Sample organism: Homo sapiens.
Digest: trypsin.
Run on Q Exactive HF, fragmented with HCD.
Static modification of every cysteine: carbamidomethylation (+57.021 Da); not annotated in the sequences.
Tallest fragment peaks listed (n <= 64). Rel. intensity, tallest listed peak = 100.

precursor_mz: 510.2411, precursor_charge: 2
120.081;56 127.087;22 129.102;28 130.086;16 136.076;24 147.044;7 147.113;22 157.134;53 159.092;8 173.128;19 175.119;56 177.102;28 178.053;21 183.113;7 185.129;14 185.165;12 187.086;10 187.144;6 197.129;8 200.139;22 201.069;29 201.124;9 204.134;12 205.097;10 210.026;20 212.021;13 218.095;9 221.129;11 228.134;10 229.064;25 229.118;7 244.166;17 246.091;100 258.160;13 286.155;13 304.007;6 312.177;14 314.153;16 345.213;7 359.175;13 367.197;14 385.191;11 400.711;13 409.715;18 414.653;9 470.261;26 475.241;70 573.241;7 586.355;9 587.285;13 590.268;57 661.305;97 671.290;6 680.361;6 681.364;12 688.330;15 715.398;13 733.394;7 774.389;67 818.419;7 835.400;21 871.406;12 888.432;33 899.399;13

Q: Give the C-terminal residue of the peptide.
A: The residue is arginine (R).

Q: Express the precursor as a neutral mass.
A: Result 1018.468 Da; calc: (m/z − 1.00728) × 2.

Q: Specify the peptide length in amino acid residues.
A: The peptide is 8 residues long.

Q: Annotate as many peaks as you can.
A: 175.119 y(1) +R; 312.177 y(2) +H; 475.241 y(3) +Y; 590.268 y(4) +D; 661.305 y(5) +A; 774.389 y(6) +L; 888.432 y(7) +N; 246.091 b(2) +MN; 359.175 b(3) +L; 573.241 y(4)-NH3; 871.406 y(7)-NH3; 229.064 b(2)-NH3; 218.095 a(2); 157.134 internal-LA-CO; 185.129 internal-LA; 200.139 internal-NL-CO; 228.134 internal-NL; 136.076 immonium Y

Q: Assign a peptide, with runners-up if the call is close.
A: MNLADYHR
How sure: firm

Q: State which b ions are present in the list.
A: b2 and b3.

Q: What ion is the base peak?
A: m/z 246.091 is assigned as b(2), that is, the first 2 residues (MN), charge 1+.

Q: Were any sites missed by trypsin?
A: Missed sites: 0.

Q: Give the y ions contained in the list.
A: y1, y2, y3, y4, y5, y6 and y7.